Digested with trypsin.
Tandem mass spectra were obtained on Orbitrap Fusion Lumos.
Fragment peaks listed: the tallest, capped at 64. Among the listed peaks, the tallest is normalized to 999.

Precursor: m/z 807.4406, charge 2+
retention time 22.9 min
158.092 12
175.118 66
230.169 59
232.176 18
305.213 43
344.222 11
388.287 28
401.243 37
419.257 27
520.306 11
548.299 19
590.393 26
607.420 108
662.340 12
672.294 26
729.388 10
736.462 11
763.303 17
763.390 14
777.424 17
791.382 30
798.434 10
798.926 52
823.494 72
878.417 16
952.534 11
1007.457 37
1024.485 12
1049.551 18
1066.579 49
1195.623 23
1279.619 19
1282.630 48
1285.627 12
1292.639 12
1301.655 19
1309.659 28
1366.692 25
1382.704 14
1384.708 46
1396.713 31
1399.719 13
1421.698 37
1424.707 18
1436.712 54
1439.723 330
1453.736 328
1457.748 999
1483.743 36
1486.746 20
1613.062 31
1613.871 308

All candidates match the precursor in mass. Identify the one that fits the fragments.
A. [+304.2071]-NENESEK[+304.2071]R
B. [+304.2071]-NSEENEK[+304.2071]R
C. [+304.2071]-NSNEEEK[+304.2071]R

Best fit: A

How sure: confident, 99%
Fragment ions:
parent: 1613.871
y2: 607.420
y4: 823.494
y1: 175.118
parent-NH3^2: 798.926
y6: 1066.579
cleaved tag: 305.213
b6: 1007.457
b4: 791.382
b1: 419.257
y2-NH3: 590.393
y7: 1195.623
b2: 548.299
y6-NH3: 1049.551
b5: 878.417
a4: 763.390
b3: 662.340
y1-NH3: 158.092
a2: 520.306
y5: 952.534
y3: 736.462
parent-H2O^2: 798.434